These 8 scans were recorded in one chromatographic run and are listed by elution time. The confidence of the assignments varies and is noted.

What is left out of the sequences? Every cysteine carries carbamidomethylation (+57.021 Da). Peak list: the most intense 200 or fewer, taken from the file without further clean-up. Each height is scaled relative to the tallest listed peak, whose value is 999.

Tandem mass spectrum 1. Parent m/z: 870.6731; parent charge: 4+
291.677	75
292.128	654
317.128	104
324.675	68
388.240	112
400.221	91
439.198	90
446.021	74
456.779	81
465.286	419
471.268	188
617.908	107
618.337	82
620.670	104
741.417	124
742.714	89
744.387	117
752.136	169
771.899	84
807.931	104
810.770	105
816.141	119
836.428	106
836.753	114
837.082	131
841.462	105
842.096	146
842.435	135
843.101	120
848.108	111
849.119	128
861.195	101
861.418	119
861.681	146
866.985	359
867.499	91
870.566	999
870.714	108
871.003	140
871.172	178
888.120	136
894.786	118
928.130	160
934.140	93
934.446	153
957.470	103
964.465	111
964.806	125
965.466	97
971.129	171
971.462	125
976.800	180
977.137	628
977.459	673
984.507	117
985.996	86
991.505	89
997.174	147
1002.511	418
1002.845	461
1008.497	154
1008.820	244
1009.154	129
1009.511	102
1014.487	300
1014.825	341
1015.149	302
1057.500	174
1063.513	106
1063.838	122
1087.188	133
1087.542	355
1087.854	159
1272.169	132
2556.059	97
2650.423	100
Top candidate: GYAFIEYEHERDMHSAYKHADGKKIDGRR, highly likely
Calculated monoisotopic mass: 3478.6589 Da
Precursor mass error: +1.3 ppm
Explained intensity: 20%
Protein match: U1 small nuclear ribonucleoprotein 70 kDa (SNRNP70, P08621)
Order taken from the database: G1-Y2, E6-E8, H9-S15, A16-D21, G22-D26, G27-R29
Ions assigned: 292.128 (b3); 388.240 (y3); 439.198 (b4); 456.779 (y8-17^2); 465.286 (y8^2); 618.337 (y11-17^2); 807.931 (y14^2); 836.428 (y21^3); 976.800 (y24^3); 1014.487 (y25^3); 1014.825 (y25^3 isotope); 1063.513 (y26^3); 1087.188 (y27^3)

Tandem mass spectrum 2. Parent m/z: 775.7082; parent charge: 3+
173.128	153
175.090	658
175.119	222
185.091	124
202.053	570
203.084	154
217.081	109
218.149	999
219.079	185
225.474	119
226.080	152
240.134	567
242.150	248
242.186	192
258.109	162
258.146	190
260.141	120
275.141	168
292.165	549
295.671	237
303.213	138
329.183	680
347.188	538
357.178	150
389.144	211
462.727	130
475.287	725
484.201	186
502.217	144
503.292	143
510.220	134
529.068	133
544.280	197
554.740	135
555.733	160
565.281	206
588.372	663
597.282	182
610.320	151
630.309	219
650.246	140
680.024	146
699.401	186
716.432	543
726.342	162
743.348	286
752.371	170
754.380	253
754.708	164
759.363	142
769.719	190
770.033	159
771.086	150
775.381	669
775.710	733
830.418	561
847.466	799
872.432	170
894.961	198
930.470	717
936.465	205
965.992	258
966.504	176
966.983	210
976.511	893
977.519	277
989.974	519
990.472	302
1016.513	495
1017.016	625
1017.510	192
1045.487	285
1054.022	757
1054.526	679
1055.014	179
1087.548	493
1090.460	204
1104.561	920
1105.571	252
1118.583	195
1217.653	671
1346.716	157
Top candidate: AM[Oxidation]KDEEKMEIQEMQLKEAK, about even or AM[Oxidation]KDEEKMELQEMQLKEAK, about even
Ions assigned, taking the likeliest candidate: 218.149 (y2); 219.079 (b2); 240.134 (internal-EK-18); 242.150 (internal-IQ); 242.186 (internal-LK); 258.109 (internal-QE); 258.146 (internal-EK); 260.141 (internal-KM); 329.183 (y3-18); 347.188 (y3); 475.287 (y4); 502.217 (internal-KDEE); 544.280 (y9-17^2); 554.740 (b9^2); 588.372 (y5); 699.401 (y6-17); 716.432 (y6); 754.380 (precursor-64^3); 754.708 (precursor-64^3 isotope); 769.719 (precursor-18^3); 770.033 (precursor-17^3); 775.710 (precursor^3); 847.466 (y7); 976.511 (y8); 977.519 (y8 isotope); 989.974 (b16^2); 990.472 (b16^2 isotope); 1045.487 (b17-18^2); 1054.022 (y17^2); 1054.526 (y17^2 isotope); 1087.548 (y9-17); 1090.460 (b9-18); 1104.561 (y9); 1105.571 (y9 isotope); 1217.653 (y10); 1346.716 (y11)

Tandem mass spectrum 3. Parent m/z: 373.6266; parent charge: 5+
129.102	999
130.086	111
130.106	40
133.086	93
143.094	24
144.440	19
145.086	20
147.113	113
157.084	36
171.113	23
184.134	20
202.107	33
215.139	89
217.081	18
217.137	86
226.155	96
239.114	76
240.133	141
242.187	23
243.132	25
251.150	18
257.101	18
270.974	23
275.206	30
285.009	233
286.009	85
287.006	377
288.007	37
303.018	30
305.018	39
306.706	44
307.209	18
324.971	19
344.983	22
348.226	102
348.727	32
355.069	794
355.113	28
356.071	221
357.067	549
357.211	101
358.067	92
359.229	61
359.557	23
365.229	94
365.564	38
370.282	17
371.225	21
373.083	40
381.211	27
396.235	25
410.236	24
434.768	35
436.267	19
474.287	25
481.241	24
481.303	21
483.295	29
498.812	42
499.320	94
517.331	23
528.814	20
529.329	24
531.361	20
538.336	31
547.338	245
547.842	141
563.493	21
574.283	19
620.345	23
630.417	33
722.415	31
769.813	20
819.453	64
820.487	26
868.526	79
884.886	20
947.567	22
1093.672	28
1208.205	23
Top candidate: MLEKLGVPKTHLELKK, highly likely
Calculated monoisotopic mass: 1863.1016 Da
Precursor mass error: -2.7 ppm
Explained intensity: 36%
Protein match: Allograft inflammatory factor 1 (AIF1, P55008)
Order taken from the database: M1-V7, T10-H11, E13-L14
Ions assigned: 129.102 (y1-18); 130.086 (y1-17); 130.106 (y1-18 isotope); 147.113 (y1); 217.137 (a2); 275.206 (y2); 306.706 (y5-18^2); 307.209 (y5-18^2 isotope); 365.229 (y9^3); 365.564 (y9^3 isotope); 370.282 (y3-18); 434.768 (y7^2); 498.812 (y8^2); 499.320 (y4-18); 517.331 (y4); 538.336 (y9-18^2); 547.338 (y9^2); 547.842 (y9^2 isotope); 630.417 (y5); 868.526 (y7); 1093.672 (y9)

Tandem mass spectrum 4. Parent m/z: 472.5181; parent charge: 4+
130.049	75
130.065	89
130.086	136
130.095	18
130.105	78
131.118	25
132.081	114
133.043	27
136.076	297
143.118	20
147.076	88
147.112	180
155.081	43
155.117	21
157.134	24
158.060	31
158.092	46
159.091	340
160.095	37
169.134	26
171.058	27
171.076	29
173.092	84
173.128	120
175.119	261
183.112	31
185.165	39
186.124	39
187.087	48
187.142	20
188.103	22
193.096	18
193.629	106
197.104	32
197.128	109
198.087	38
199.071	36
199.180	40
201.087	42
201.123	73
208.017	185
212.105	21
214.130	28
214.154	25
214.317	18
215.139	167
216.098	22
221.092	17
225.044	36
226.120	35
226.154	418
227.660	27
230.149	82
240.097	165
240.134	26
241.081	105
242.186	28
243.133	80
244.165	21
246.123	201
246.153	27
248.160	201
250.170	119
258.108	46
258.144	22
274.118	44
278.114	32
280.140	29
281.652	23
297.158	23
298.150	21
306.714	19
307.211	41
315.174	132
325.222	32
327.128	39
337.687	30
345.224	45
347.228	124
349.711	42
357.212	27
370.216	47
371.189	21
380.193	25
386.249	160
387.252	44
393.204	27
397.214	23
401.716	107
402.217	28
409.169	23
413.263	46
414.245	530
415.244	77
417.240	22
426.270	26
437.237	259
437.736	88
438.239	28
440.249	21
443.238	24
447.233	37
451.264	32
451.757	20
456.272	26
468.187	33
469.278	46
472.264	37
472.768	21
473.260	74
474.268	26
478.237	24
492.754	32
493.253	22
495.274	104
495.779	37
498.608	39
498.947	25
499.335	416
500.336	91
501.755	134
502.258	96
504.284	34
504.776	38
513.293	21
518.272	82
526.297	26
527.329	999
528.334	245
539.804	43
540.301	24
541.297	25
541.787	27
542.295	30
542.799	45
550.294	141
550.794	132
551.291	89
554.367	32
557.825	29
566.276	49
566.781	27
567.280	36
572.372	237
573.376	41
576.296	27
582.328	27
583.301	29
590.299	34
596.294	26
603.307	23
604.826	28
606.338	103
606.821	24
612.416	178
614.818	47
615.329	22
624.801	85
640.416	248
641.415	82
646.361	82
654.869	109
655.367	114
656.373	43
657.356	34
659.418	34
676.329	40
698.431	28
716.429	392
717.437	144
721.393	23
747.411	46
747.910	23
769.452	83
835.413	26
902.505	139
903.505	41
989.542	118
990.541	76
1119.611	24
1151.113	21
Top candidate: GRTVIIEQSWGSPKVTK selected as M+1, highly likely
Calculated monoisotopic mass: 1885.0421 Da
Explained intensity: 57%
Protein match: 60 kDa heat shock protein, mitochondrial (HSPD1, P10809)
Order taken from the database: G1-R2, G11-S12, P13-K14
Ions assigned: 130.086 (y1-17); 147.112 (y1); 158.092 (b3^2); 159.091 (immonium W); 160.095 (immonium W isotope); 173.128 (internal-TV-28); 183.112 (internal-TV-18); 188.103 (internal-QS-28); 197.104 (b2-17); 198.087 (internal-QS-18); 201.123 (internal-TV); 214.130 (b2); 215.139 (internal-IE-28); 216.098 (internal-QS); 226.154 (internal-PK); 230.149 (y2-18); 240.097 (internal-EQ-18); 243.133 (internal-IE); 246.123 (internal-SW-28); 248.160 (y2); 258.108 (internal-EQ); 274.118 (internal-SW); 298.150 (b3-17); 315.174 (b3); 325.222 (internal-PKV); 347.228 (y3); 349.711 (y7-18^2); 371.189 (internal-IEQ); 386.249 (a4); 387.252 (a4 isotope); 397.214 (b4-17); 414.245 (b4); 426.270 (internal-PKVT); 440.249 (b8-18^2); 443.238 (y8-17^2); 451.757 (y8^2); 472.264 (precursor^4); 495.274 (y9^2); 495.779 (y9^2 isotope); 499.335 (a5); 500.336 (a5 isotope); 527.329 (b5); 528.334 (b5 isotope); 550.294 (y10-18^2); 550.794 (y10-18^2 isotope); 551.291 (y10-18^2 2nd isotope); 554.367 (y5-18); 572.372 (y5); 573.376 (y5 isotope); 612.416 (a6); 614.818 (y11-18^2); 640.416 (b6); 641.415 (b6 isotope); 716.429 (y7); 717.437 (y7 isotope); 769.452 (b7); 902.505 (y8); 903.505 (y8 isotope); 989.542 (y9); 990.541 (y9 isotope)

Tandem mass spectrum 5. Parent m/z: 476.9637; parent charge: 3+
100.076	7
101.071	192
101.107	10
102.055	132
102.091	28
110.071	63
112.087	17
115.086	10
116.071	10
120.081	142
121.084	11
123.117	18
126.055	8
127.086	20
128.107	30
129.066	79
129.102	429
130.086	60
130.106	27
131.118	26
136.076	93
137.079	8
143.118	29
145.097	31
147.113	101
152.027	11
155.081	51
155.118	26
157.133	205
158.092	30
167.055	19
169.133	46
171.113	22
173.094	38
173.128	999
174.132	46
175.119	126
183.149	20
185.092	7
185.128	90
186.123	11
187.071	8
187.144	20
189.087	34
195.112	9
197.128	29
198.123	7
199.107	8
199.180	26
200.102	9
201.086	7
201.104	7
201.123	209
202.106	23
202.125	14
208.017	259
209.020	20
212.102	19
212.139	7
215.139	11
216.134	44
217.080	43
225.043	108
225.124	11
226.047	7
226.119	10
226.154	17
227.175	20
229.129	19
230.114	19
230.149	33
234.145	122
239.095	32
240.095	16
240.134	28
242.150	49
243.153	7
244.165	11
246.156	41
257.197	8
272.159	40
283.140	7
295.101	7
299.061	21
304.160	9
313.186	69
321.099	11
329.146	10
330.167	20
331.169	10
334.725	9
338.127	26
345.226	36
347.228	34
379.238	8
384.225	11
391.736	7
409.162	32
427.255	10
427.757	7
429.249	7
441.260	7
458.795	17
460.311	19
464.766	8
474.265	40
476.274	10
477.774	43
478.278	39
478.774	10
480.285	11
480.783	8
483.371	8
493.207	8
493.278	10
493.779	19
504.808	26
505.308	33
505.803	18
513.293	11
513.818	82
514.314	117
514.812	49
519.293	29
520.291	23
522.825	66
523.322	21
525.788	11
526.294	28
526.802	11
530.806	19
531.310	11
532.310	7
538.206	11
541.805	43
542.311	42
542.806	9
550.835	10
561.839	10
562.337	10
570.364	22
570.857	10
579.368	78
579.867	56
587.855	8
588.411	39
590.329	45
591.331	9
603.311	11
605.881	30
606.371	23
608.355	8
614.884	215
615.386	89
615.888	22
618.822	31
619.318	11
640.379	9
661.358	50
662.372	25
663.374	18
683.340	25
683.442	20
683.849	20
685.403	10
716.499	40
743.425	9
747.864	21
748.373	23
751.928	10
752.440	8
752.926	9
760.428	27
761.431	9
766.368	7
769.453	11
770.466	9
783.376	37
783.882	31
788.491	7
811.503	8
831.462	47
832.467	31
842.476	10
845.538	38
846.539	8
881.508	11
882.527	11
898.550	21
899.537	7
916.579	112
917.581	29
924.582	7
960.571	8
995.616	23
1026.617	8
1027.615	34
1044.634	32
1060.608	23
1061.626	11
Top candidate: SLALQAEKKLLSK, almost certain
Calculated monoisotopic mass: 1427.8712 Da
Precursor mass error: -1.3 ppm
Explained intensity: 55%
Protein match: Tumor necrosis factor alpha-induced protein 8-like protein 2 (TNFAIP8L2, Q6P589)
Order taken from the database: S1-L2
Ions assigned: 101.071 (immonium Q); 101.107 (immonium K); 102.055 (immonium E); 129.102 (y1-18); 130.086 (y1-17); 130.106 (y1-18 isotope); 147.113 (y1); 157.133 (internal-LA-28); 173.128 (a2); 174.132 (a2 isotope); 185.128 (internal-LA); 199.180 (internal-LL-28); 200.102 (internal-QA); 201.086 (internal-AE); 201.123 (b2); 202.125 (b2 isotope); 216.134 (y2-18); 227.175 (internal-LL); 234.145 (y2); 242.150 (internal-LQ); 243.153 (internal-LQ isotope); 244.165 (a3); 257.197 (internal-KK); 272.159 (b3); 313.186 (internal-ALQ); 329.146 (internal-QAE); 347.228 (y3); 384.225 (internal-ALQA); 458.795 (y8^2); 460.311 (y4); 513.818 (y9-18^2); 514.314 (y9-17^2); 514.812 (y9-17^2 isotope); 522.825 (y9^2); 523.322 (y9^2 isotope); 570.364 (y10-18^2); 570.857 (y10-17^2); 579.368 (y10^2); 579.867 (y10^2 isotope); 588.411 (y5); 605.881 (y11-18^2); 606.371 (y11-17^2); 614.884 (y11^2); 615.386 (y11^2 isotope); 615.888 (y11^2 2nd isotope); 716.499 (y6); 845.538 (y7); 846.539 (y7 isotope); 916.579 (y8); 917.581 (y8 isotope); 1026.617 (y9-18); 1027.615 (y9-17); 1044.634 (y9)

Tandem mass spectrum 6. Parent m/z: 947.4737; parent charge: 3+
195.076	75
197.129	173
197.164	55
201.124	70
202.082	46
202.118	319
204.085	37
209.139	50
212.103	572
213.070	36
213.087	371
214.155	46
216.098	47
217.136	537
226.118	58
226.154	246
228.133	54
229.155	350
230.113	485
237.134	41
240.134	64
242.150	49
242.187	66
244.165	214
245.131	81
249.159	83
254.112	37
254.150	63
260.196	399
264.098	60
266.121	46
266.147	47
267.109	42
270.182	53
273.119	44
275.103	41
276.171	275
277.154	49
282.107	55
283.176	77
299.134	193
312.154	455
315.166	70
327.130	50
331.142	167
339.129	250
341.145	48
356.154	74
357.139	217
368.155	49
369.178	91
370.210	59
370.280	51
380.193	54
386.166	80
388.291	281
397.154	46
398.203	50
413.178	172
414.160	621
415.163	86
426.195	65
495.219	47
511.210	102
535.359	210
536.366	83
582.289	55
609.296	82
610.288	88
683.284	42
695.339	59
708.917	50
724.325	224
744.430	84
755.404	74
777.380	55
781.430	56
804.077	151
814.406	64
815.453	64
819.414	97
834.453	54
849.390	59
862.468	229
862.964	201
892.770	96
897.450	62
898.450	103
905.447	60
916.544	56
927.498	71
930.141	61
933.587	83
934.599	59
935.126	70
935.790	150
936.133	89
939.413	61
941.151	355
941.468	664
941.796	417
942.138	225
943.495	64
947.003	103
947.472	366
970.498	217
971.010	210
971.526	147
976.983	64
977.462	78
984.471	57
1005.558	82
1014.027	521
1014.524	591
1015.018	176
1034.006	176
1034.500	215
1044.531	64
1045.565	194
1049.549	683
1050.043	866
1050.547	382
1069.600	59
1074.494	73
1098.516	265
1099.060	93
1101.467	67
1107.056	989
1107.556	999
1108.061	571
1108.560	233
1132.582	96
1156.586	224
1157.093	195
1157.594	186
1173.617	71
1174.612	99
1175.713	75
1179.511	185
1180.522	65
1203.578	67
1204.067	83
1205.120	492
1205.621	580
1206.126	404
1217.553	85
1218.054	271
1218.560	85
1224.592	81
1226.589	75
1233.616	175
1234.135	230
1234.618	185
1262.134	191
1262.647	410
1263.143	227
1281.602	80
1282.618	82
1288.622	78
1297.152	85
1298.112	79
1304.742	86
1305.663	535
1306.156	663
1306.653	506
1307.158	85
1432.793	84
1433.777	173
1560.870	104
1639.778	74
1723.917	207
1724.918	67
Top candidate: QTSGGPVDASSEYQQELERELFKLK selected as M+1, highly likely
Calculated monoisotopic mass: 2838.4036 Da
Explained intensity: 67%
Protein match: ATP synthase peripheral stalk subunit F6, mitochondrial (ATP5PF, P18859)
Order taken from the database: Q1-T2, S11-E12, L17-E18, R19-L21, L24-K25
Ions assigned: 197.129 (internal-PV); 202.082 (internal-SGG); 202.118 (a2); 212.103 (b2-18); 213.087 (b2-17); 230.113 (b2); 242.187 (y2-18); 254.150 (internal-GPV); 260.196 (y2); 276.171 (internal-FK); 299.134 (b3-18); 312.154 (internal-PVD); 356.154 (b4-18); 357.139 (b4-17); 368.155 (internal-QQE-18); 369.178 (internal-GPVD); 370.280 (y3-18); 386.166 (internal-QQE); 388.291 (y3); 413.178 (b5-18); 414.160 (b5-17); 415.163 (b5-17 isotope); 511.210 (b6-17); 535.359 (y4); 536.366 (y4 isotope); 609.296 (b7-18); 610.288 (b7-17); 724.325 (b8-18); 862.468 (y13^2); 862.964 (y13^2 isotope); 933.587 (y7); 941.468 (precursor-17^3); 941.796 (precursor-17^3 isotope); 942.138 (precursor-17^3 2nd isotope); 970.498 (y15^2); 1014.027 (y16^2); 1014.524 (y16^2 isotope); 1015.018 (y16^2 2nd isotope); 1049.549 (y17^2); 1050.043 (y17^2 isotope); 1050.547 (y17^2 2nd isotope); 1107.056 (y18^2); 1107.556 (y18^2 isotope); 1108.061 (y18^2 2nd isotope); 1108.560 (y18^2 3rd isotope); 1156.586 (y19^2); 1157.093 (y19^2 isotope); 1157.594 (y19^2 2nd isotope); 1175.713 (y9); 1205.120 (y20^2); 1205.621 (y20^2 isotope); 1206.126 (y20^2 2nd isotope); 1217.553 (b22-18^2); 1218.054 (b22-17^2); 1218.560 (b22-17^2 isotope); 1233.616 (y21^2); 1262.134 (y22^2); 1262.647 (y22^2 isotope); 1263.143 (y22^2 2nd isotope); 1281.602 (b23-18^2); 1297.152 (y23-17^2); 1304.742 (y10); 1305.663 (y23^2); 1306.156 (y23^2 isotope); 1306.653 (y23^2 2nd isotope); 1307.158 (y23^2 3rd isotope); 1432.793 (y11); 1560.870 (y12); 1723.917 (y13); 1724.918 (y13 isotope)

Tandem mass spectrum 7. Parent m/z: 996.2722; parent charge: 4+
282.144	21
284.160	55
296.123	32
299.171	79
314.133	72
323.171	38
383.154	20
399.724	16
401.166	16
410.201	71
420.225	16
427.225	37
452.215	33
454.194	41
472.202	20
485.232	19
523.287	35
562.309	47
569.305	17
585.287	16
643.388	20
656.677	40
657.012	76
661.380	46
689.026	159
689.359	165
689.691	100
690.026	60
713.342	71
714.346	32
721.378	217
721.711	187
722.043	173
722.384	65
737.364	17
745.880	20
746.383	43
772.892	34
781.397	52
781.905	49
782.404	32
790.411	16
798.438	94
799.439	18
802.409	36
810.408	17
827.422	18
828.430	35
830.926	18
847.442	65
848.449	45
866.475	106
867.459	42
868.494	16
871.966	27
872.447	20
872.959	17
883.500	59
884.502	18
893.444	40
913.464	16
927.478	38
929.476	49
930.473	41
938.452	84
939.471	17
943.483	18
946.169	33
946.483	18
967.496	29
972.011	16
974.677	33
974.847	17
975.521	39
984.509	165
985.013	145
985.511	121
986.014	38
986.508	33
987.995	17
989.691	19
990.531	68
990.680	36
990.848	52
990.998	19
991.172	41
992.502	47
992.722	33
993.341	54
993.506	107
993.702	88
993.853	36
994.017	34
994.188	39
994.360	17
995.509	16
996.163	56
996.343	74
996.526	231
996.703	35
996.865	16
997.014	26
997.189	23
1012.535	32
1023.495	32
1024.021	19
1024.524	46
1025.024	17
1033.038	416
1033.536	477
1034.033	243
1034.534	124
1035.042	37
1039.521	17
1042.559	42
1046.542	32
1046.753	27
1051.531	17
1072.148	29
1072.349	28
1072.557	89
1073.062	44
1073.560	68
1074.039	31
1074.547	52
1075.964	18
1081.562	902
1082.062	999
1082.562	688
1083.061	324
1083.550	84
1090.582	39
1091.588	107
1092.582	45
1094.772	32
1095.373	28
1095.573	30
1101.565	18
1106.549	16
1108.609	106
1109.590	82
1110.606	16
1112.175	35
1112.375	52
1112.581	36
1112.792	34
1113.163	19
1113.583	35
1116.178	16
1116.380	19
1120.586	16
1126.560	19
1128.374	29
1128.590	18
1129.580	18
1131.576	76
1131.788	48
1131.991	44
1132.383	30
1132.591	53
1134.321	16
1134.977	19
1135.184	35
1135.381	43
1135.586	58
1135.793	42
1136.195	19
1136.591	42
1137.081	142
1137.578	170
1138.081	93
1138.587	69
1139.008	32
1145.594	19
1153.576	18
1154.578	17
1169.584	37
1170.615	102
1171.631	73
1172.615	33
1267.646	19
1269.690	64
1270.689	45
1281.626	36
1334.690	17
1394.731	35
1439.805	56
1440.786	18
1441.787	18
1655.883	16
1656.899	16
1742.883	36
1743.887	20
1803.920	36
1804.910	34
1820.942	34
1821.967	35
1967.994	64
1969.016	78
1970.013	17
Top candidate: QGIQLNKTPGAPESSALQPPPQSSEGLVGALMHVMQKR, highly likely
Calculated monoisotopic mass: 3981.0564 Da
Precursor mass error: +0.8 ppm
Explained intensity: 68%
Protein match: Actin nucleation-promoting factor WAS (WAS, P42768)
Order taken from the database: Q1-I3, L5-T8, P9-A11, P12-E13, S14-A16, P21-Q22, S24-E25, G26-L27, G29-A30, M35-R38
Ions assigned: 282.144 (b3-17); 296.123 (internal-PES-18); 299.171 (b3); 314.133 (internal-PES); 323.171 (internal-QPP); 399.724 (y6^2); 401.166 (internal-PESS); 410.201 (b4-17); 420.225 (internal-QPPP); 427.225 (b4); 452.215 (internal-PGAPE); 472.202 (internal-PESSA); 523.287 (b5-17); 562.309 (y4); 585.287 (internal-PESSAL); 656.677 (y18^3); 657.012 (y18^3 isotope); 661.380 (y5); 689.026 (y19^3); 689.359 (y19^3 isotope); 689.691 (y19^3 2nd isotope); 690.026 (y19^3 3rd isotope); 721.378 (y20^3); 721.711 (y20^3 isotope); 722.043 (y20^3 2nd isotope); 722.384 (y20^3 3rd isotope); 745.880 (b15-18^2); 746.383 (b15-17^2); 781.397 (b16-18^2); 781.905 (b16-18^2 isotope); 782.404 (b16-18^2 2nd isotope); 790.411 (b16^2); 798.438 (y6); 799.439 (y6 isotope); 828.430 (y15^2); 866.475 (b8-17); 871.966 (y16^2); 883.500 (b8); 884.502 (b8 isotope); 927.478 (y17-17^2); 929.476 (y7); 930.473 (y7 isotope); 984.509 (y18^2); 985.013 (y18^2 isotope); 985.511 (y18^2 2nd isotope); 986.014 (y18^2 3rd isotope); 1024.021 (y19-18^2); 1024.524 (y19-17^2); 1025.024 (y19-17^2 isotope); 1033.038 (y19^2); 1033.536 (y19^2 isotope); 1034.033 (y19^2 2nd isotope); 1034.534 (y19^2 3rd isotope); 1042.559 (y8); 1072.557 (y20-18^2); 1073.062 (y20-18^2 isotope); 1073.560 (y20-18^2 2nd isotope); 1081.562 (y20^2); 1082.062 (y20^2 isotope); 1082.562 (y20^2 2nd isotope); 1083.061 (y20^2 3rd isotope); 1090.582 (b11-18); 1091.588 (b11-17); 1092.582 (b11-17 isotope); 1108.609 (b11); 1120.586 (b22^2); 1137.081 (y21-17^2); 1137.578 (y21-17^2 isotope); 1138.081 (y21-17^2 2nd isotope); 1138.587 (y21-17^2 3rd isotope); 1145.594 (y21^2); 1170.615 (y10); 1269.690 (y11); 1270.689 (y11 isotope); 1334.690 (b13); 1439.805 (y13); 1655.883 (y15); 1656.899 (y15 isotope); 1742.883 (y16); 1743.887 (y16 isotope); 1803.920 (b18-17); 1804.910 (b18-17 isotope); 1820.942 (b18); 1967.994 (y18)

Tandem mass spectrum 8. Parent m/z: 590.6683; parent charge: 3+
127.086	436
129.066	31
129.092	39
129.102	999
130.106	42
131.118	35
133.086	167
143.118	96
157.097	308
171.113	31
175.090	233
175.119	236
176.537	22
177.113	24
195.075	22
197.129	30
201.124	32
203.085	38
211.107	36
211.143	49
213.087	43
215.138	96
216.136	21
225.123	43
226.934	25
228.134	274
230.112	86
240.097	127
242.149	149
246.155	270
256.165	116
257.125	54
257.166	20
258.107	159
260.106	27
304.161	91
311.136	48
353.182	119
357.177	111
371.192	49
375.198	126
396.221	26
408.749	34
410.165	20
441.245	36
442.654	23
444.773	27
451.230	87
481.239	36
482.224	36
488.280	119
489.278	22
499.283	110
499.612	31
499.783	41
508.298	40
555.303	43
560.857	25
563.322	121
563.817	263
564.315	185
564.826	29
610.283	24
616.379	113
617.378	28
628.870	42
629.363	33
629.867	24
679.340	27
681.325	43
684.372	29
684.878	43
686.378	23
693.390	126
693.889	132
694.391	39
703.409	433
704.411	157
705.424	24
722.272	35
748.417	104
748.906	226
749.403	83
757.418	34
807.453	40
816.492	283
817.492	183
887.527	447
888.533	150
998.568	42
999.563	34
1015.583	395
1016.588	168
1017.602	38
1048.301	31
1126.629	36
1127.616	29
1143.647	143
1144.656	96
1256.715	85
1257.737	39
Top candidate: GVVQELQQAISKLEAR selected as M+1, highly likely
Calculated monoisotopic mass: 1767.9843 Da
Explained intensity: 74%
Protein match: Elongation factor 1-delta (EEF1D, P29692)
Order taken from the database: G1-V2
Ions assigned: 129.102 (a2); 130.106 (a2 isotope); 157.097 (b2); 175.119 (y1); 201.124 (internal-IS); 216.136 (internal-SK); 228.134 (internal-VQ); 230.112 (internal-QE-28); 240.097 (internal-QE-18); 242.149 (internal-LQ); 246.155 (y2); 256.165 (b3); 257.125 (internal-QQ); 257.166 (b3 isotope); 258.107 (internal-QE); 353.182 (internal-QEL-18); 357.177 (internal-VQE); 371.192 (internal-QEL); 375.198 (y3); 408.749 (y7^2); 441.245 (internal-LQQA); 488.280 (y4); 508.298 (y9^2); 563.322 (y10-18^2); 563.817 (y10-17^2); 564.315 (y10-17^2 isotope); 616.379 (y5); 617.378 (y5 isotope); 628.870 (y11^2); 684.878 (y12-17^2); 686.378 (y6-17); 693.390 (y12^2); 693.889 (y12^2 isotope); 694.391 (y12^2 2nd isotope); 703.409 (y6); 704.411 (y6 isotope); 748.417 (y13-18^2); 748.906 (y13-17^2); 749.403 (y13-17^2 isotope); 757.418 (y13^2); 816.492 (y7); 817.492 (y7 isotope); 887.527 (y8); 888.533 (y8 isotope); 998.568 (y9-17); 999.563 (y9-17 isotope); 1015.583 (y9); 1016.588 (y9 isotope); 1126.629 (y10-17); 1143.647 (y10); 1144.656 (y10 isotope)

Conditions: Taxonomy: Homo sapiens. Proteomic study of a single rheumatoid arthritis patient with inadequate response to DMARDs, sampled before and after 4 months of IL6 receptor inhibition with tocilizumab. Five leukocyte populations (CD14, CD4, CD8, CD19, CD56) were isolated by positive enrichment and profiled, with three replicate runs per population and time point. Leukocyte subsets isolated from blood by positive magnetic enrichment of CD14, CD4, CD8, CD19 and CD56; quantitative proteome analysis by LC-MS/MS on a Q Exactive. Conditions of this sample: clinical group: rheumatoid arthritis; material: CD14+ monocytes; method: LC-MS/MS Q Exactive. Proteolysis was carried out with trypsin. Note that fragmentation was by HCD.